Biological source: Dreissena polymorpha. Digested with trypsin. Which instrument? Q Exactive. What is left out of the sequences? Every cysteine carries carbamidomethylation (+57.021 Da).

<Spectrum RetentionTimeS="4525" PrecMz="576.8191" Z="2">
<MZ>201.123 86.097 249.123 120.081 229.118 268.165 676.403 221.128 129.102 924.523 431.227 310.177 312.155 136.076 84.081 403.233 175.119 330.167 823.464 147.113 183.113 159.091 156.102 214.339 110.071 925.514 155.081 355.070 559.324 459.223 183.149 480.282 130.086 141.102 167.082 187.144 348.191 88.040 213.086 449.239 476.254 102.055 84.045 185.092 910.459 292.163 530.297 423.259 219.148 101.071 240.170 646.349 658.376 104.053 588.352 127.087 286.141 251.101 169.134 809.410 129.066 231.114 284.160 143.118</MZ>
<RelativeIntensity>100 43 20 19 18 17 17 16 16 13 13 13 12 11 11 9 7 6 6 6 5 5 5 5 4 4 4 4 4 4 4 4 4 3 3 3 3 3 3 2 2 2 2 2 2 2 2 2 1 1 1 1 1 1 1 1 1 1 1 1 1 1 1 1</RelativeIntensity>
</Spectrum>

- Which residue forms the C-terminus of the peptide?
  It is lysine (K).

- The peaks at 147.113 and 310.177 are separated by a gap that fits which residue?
  Spacing 163.064 -> tyrosine (Y), residue mass 163.063.

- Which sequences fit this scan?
  DITFVPGLYK (very high)

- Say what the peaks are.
  immonium K-NH3: 84.08
immonium L/I: 86.10
a1: 88.04
immonium F: 120.08
int(PG-CO): 127.09
y1-H2O: 129.10
y1-NH3: 130.09
immonium Y: 136.08
y1: 147.11
int(PG): 155.08
a2: 201.12
int(TF-CO): 221.13
b2: 229.12
int(TF-H2O): 231.11
int(TF): 249.12
int(PGL): 268.17
y2-H2O: 292.16
y2: 310.18
b3-H2O: 312.16
b3: 330.17
int(TFV): 348.19
y3: 423.26
int(PGLY): 431.23
b4-H2O: 459.22
y4: 480.28
y6: 676.40
y7: 823.46
y8: 924.52

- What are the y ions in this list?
  y1, y2, y3, y4, y6, y7 and y8.

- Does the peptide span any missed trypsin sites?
  Count: 0.

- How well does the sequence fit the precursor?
  Calculated m/z 576.8186 implies an error of +0.9 ppm.